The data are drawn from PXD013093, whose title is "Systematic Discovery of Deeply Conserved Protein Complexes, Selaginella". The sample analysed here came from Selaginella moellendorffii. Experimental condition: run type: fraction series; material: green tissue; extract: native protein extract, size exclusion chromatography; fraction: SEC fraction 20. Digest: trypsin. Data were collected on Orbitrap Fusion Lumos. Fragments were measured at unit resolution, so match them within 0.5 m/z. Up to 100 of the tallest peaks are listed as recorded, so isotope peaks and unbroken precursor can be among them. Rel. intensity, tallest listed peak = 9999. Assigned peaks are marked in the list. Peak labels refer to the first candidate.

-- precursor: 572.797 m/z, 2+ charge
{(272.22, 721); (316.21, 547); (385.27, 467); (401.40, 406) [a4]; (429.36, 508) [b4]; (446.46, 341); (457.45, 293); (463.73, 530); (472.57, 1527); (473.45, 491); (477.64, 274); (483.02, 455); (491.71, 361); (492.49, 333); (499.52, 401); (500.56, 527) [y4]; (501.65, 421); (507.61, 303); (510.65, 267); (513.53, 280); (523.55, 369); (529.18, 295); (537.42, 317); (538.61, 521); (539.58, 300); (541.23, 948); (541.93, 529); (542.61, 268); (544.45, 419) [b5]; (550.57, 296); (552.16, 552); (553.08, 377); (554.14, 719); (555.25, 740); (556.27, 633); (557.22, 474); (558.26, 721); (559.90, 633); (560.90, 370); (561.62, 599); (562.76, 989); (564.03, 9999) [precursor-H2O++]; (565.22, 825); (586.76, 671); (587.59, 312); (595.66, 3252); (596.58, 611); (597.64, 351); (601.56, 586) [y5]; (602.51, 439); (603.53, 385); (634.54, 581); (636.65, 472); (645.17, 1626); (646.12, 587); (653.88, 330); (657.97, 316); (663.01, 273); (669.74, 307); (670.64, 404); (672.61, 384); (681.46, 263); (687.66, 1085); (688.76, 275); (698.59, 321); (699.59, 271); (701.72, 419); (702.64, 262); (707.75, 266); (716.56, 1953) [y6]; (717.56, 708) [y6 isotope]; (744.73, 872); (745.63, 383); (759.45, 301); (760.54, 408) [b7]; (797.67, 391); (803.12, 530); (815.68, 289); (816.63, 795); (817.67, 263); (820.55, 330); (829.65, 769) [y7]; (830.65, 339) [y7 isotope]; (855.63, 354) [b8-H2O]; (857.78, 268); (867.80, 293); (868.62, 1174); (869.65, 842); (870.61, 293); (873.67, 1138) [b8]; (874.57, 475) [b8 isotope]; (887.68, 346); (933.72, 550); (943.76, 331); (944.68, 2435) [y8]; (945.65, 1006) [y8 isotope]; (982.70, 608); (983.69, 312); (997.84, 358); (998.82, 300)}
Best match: SLDIDTDIPR
ID confidence: near certain, 99%
Modifications: none | Elemental formula: C48H81N13O19 | Cleavages seen: 7 of 9 | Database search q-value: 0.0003 | Precursor neutral mass: 1143.579 Da